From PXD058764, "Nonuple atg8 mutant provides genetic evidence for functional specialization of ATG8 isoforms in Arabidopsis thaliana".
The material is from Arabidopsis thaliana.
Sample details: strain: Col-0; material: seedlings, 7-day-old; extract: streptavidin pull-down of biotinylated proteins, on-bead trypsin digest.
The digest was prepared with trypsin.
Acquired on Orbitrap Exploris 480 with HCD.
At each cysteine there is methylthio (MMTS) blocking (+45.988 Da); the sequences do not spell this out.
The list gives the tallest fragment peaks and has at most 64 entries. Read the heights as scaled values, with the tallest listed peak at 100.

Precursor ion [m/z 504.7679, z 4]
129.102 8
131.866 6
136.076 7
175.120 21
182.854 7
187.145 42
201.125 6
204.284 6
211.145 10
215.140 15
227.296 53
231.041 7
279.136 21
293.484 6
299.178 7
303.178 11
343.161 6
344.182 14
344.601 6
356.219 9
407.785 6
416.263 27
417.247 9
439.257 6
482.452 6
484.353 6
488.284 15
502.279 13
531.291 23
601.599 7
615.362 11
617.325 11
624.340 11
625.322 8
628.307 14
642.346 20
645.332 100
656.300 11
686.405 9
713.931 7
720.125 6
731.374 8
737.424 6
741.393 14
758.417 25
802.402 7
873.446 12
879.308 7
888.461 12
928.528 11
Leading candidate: RFPTLASDIAAAANEALER (0.99)
Elemental formula: C87H142N26O29 | Error: -0.5 ppm | Bonds covered: 11 of 18 | Species: Arabidopsis thaliana | Observed mass: 2015.042 Da
Labelled peaks: 175.120: y1, 299.178: b5-H2O++, 417.247: y3, 488.284: y4, 502.279: b4, 615.362: b5, 617.325: y5, 686.405: b6, 731.374: y6, 802.402: y7, 873.446: y8, 888.461: b8